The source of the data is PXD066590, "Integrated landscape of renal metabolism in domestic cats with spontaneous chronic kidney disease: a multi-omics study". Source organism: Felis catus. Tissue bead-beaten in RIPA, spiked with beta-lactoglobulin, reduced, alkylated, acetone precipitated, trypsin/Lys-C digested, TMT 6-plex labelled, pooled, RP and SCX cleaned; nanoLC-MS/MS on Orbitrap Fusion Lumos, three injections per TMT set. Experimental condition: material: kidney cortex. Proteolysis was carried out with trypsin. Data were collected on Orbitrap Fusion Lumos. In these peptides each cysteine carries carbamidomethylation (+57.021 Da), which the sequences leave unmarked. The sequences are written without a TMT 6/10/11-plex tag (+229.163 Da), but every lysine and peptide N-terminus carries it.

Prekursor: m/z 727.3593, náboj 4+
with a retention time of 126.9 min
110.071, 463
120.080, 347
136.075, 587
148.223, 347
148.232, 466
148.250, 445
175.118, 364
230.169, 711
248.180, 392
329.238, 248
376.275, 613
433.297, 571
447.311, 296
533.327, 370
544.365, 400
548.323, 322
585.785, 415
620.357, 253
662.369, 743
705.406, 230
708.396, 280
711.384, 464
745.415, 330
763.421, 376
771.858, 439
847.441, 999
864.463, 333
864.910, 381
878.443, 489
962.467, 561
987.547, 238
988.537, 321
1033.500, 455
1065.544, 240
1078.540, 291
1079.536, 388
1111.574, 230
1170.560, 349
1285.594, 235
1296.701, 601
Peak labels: 110.071 imm. H, 120.080 imm. F, 136.075 imm. Y, 175.118 y1, 230.169 whole tag, 329.238 b1, 533.327 b3, 585.785 y10^2+, 662.369 b4, 745.415 b5-H2O, 763.421 b5, 771.858 y13^2+, 847.441 y7, 864.463 b6, 864.910 y15^2+, 962.467 y8, 1033.500 y9, 1065.544 b8, 1170.560 y10, 1285.594 y11
Peptide call: VFGETTNSLSVAWDHADGPVQQYR
Match confidence: 0.99
Mods: only the fixed ones; Chemical formula: C126[13C]4H193N34[15N]O41; Calculated mass: 2905.4198 Da; Precursor error: -4.0 ppm; Share of listed intensity explained: 54%; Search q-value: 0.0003; From protein: Collagen type XII alpha 1 chain (COL12A1, A0ABI7XGY5); Position in protein: 2032-2055; Species: Felis catus; Measured neutral mass: 2905.408 Da